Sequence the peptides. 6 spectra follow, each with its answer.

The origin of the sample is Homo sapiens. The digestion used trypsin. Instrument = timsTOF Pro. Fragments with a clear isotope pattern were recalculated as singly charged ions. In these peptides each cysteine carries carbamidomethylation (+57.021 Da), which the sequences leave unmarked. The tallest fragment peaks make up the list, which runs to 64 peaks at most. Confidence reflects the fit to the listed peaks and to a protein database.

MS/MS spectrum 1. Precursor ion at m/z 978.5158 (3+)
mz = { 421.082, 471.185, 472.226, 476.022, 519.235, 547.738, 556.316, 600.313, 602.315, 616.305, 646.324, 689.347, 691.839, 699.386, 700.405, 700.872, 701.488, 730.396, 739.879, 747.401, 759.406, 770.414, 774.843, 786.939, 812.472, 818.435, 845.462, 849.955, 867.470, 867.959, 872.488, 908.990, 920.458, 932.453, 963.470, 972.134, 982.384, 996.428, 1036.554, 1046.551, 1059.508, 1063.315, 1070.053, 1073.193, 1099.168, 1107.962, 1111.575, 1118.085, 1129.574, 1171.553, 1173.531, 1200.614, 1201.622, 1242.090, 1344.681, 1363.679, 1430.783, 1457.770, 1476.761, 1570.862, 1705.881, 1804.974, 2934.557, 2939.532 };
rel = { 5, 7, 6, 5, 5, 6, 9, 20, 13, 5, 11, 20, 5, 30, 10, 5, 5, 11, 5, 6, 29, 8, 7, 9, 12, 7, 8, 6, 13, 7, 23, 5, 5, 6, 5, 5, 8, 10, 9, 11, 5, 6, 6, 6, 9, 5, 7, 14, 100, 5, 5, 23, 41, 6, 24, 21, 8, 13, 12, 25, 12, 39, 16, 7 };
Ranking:
1. VKWDAVPGASGYLILYAPLTEGLAGDEK - 0.90
Elemental formula: C136H209N31O41
Monoisotopic mass: 2932.5222 Da
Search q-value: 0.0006
Protein match: Collagen alpha-1(XIV) chain (COL14A1, Q05707)
Identified fragments: {"519.24": "y5", "689.35": "y7", "1129.57": "y11", "1200.61": "y12", "1363.68": "y13", "1476.76": "y14", "1118.09": "y22²⁺", "600.31": "b5", "699.39": "b6", "616.31": "b12²⁺", "1344.68": "b13", "1457.77": "b14", "1570.86": "b15", "867.47": "b16²⁺", "1804.97": "b17", "1111.58": "y11-H2O"}

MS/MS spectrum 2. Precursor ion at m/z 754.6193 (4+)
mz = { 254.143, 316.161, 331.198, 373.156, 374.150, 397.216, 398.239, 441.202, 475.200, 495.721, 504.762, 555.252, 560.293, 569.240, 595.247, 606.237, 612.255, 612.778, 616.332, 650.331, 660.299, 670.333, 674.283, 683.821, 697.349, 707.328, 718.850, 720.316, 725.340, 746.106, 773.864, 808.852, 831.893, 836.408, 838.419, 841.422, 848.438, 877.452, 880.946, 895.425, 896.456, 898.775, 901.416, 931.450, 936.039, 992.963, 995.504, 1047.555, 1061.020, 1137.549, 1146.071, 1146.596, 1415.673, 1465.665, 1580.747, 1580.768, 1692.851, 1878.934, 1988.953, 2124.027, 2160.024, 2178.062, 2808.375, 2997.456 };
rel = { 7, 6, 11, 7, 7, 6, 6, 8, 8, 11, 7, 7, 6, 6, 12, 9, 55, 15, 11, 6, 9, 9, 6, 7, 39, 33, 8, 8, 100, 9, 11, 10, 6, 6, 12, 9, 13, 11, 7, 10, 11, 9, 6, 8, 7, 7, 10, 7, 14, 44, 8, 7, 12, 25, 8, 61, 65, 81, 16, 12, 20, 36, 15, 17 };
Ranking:
1. HLCGGSIIGNQWILTAAHCFYGVESPK - 0.90
Elemental formula: C135H203N37O38S2
Monoisotopic mass: 3014.4531 Da
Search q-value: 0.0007
Protein match: Coagulation factor XI (F11, P03951)
Identified fragments: {"331.20": "y3", "616.33": "y6", "1692.85": "y15", "1878.93": "y16", "1061.02": "y18²⁺", "2178.06": "y19", "1146.07": "y20²⁺", "612.26": "b6", "725.34": "b7", "838.42": "b8", "1137.55": "b11", "718.85": "b13²⁺", "697.35": "b19³⁺", "931.45": "y16-NH3²⁺", "1988.95": "y17-H2O", "2160.02": "y19-H2O", "707.33": "b7-H2O", "877.45": "b9-H2O", "398.24": "int. IIGN"}

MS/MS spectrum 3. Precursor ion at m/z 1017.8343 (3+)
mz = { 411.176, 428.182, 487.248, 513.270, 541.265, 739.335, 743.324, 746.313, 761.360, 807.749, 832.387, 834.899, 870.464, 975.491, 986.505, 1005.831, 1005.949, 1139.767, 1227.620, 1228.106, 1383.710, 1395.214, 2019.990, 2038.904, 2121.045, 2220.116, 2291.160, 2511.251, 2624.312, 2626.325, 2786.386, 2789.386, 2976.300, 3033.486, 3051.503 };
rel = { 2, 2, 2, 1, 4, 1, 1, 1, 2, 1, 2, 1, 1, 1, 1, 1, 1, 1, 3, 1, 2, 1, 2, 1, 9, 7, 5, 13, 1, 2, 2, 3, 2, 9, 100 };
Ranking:
1. YTYLGYAVTAGHFSHPSTIDVVGGAPQDK - 0.90
Elemental formula: C139H203N35O43
Monoisotopic mass: 3050.4774 Da
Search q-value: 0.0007
Protein match: Integrin alpha-9 (ITGA9, Q13797)
Identified fragments: {"487.25": "y4", "870.46": "y9", "1383.71": "y14", "2019.99": "y20", "2121.05": "y21", "2220.12": "y22", "2291.16": "y23", "1227.62": "y24²⁺", "2511.25": "y25", "2624.31": "y26", "428.18": "b3", "541.27": "b4", "761.36": "b6", "832.39": "b7", "834.90": "b15²⁺", "513.27": "a4", "3051.50": "precursor"}

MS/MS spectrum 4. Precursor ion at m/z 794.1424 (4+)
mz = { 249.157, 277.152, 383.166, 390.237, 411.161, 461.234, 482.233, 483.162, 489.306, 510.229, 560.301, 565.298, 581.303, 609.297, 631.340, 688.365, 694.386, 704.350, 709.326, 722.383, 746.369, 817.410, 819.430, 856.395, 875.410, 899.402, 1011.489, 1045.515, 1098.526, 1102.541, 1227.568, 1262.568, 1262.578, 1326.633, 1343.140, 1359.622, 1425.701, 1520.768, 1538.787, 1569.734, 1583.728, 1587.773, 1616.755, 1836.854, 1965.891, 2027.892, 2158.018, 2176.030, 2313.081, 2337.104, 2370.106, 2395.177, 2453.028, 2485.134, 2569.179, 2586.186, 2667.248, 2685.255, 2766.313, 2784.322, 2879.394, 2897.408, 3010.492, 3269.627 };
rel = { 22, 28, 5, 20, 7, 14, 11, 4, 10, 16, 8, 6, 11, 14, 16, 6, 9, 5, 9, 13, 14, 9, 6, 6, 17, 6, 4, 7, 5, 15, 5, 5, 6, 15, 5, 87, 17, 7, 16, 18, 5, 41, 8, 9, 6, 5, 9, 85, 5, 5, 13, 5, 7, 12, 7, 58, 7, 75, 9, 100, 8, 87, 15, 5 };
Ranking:
1. YLIVVTDGHPLEGYKEPCGGLEDAVNEAK - 0.99
Elemental formula: C140H217N35O47S
Monoisotopic mass: 3172.5387 Da
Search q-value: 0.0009
Protein match: Collagen alpha-1(VI) chain (COL6A1, P12109)
Identified fragments: {"461.23": "y4", "560.30": "y5", "631.34": "y6", "746.37": "y7", "875.41": "y8", "1045.52": "y10", "1102.54": "y11", "1262.57": "y12", "1359.62": "y13", "1616.76": "y15", "1836.85": "y17", "1965.89": "y18", "2176.03": "y20", "2313.08": "y21", "2370.11": "y22", "2485.13": "y23", "2586.19": "y24", "2685.26": "y25", "1343.14": "y25²⁺", "2784.32": "y26", "2897.41": "y27", "3010.49": "y28", "277.15": "b2", "390.24": "b3", "489.31": "b4", "2158.02": "y20-H2O", "2569.18": "y24-NH3", "2667.25": "y25-H2O", "2766.31": "y26-H2O", "2879.39": "y27-H2O", "249.16": "a2", "411.16": "int. TDGH", "688.37": "int. PLEGYK"}

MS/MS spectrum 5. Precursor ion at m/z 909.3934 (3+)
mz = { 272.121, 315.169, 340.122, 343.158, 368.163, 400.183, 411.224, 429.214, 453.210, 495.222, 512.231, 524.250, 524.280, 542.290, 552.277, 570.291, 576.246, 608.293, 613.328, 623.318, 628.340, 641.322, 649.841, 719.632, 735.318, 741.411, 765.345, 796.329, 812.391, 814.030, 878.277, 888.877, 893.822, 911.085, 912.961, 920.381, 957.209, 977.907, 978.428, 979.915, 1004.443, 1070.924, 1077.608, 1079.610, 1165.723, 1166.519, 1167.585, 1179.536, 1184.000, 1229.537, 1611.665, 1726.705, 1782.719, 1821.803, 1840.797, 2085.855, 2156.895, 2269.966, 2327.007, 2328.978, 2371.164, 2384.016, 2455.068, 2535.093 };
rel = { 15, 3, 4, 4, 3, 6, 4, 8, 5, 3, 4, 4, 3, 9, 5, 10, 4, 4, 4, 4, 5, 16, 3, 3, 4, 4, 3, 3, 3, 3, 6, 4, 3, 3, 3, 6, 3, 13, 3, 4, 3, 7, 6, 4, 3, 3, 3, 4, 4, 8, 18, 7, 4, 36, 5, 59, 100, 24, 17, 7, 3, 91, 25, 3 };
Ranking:
1. GDVAGGLAMDIDNCSVMAVDCEDRR - 0.99
Elemental formula: C106H176N34O42S4
Monoisotopic mass: 2725.1564 Da
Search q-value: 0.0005
Protein match: DCC-interacting protein 13-alpha (APPL1, Q9UKG1)
Identified fragments: {"735.32": "y5", "368.16": "y5²⁺", "576.25": "y9²⁺", "1611.67": "y13", "1726.71": "y14", "920.38": "y15²⁺", "977.91": "y16²⁺", "2085.86": "y17", "2156.90": "y18", "2269.97": "y19", "2327.01": "y20", "2384.02": "y21", "2455.07": "y22", "272.12": "b3", "343.16": "b4", "400.18": "b5", "570.29": "b7", "641.32": "b8", "1229.54": "b13", "429.21": "y3-NH3", "1821.80": "y15-H2O", "1184.00": "y21-NH3²⁺", "552.28": "b7-H2O", "623.32": "b8-H2O", "315.17": "a4", "542.29": "a7", "613.33": "a8"}

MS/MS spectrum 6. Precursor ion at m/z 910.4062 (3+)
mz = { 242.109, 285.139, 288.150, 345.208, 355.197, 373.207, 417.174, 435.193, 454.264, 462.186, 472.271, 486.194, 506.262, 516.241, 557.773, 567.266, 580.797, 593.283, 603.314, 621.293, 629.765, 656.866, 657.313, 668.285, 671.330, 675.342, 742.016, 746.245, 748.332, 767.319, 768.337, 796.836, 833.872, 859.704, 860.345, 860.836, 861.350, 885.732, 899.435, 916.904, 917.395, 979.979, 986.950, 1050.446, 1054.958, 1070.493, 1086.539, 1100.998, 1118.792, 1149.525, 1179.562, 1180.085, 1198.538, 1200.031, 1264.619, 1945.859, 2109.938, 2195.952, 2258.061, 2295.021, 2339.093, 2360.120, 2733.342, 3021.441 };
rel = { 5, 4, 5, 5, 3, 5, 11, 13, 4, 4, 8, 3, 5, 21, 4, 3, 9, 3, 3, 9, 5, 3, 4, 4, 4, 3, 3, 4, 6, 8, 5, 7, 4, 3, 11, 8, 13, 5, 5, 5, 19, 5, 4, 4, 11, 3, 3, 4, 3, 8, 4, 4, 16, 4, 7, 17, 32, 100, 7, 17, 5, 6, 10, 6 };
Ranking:
1. GFETVSYLLEGGSMAHEDFCGHTGK - 0.90
Elemental formula: C118H173N31O40S2
Monoisotopic mass: 2728.1898 Da
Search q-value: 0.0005
Protein match: Pirin (PIR, O00625)
Identified fragments: {"1050.45": "y9", "629.77": "y11²⁺", "767.32": "y14²⁺", "860.35": "y16²⁺", "916.90": "y17²⁺", "1945.86": "y18", "1054.96": "y19²⁺", "2195.95": "y20", "2295.02": "y21", "1198.54": "y22²⁺", "435.19": "b4", "621.29": "b6", "288.15": "y3-NH3", "417.17": "b4-H2O", "516.24": "b5-H2O"}